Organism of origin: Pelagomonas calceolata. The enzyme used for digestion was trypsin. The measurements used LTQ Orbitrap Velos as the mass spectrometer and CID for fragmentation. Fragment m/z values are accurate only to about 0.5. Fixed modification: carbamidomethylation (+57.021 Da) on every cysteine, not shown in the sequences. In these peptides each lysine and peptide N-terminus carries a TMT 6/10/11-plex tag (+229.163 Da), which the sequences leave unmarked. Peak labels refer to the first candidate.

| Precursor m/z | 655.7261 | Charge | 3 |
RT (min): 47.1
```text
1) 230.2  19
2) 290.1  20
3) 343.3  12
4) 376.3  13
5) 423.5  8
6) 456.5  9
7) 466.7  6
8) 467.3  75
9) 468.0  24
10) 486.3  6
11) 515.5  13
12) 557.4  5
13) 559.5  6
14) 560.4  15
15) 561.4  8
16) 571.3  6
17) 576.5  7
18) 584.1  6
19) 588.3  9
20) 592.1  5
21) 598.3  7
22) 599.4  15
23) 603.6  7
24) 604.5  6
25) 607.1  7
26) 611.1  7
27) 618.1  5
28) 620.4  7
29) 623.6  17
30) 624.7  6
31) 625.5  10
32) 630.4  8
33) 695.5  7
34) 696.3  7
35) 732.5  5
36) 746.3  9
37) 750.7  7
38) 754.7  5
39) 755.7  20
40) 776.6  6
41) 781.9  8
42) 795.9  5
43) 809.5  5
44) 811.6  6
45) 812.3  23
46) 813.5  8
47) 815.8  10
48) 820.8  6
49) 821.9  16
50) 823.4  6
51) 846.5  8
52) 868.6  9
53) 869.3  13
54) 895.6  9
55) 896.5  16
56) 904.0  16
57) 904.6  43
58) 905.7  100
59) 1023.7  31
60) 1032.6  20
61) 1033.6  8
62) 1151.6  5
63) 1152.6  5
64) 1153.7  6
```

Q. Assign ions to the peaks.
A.
y1	376.3
y3	576.5
y4++	467.3
y6++	560.4
y9++	755.7
y10++	812.3
b1	343.3
b2	456.5
b3	557.4
b5	846.5
b7	1032.6
b8++	695.5
b9++ or y9-H2O++	746.3
b7 M+1	1033.6

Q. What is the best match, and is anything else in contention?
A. LITCEADKTVK
P(correct): 99%

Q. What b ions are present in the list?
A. b1, b2, b3, b5, b7 and b8.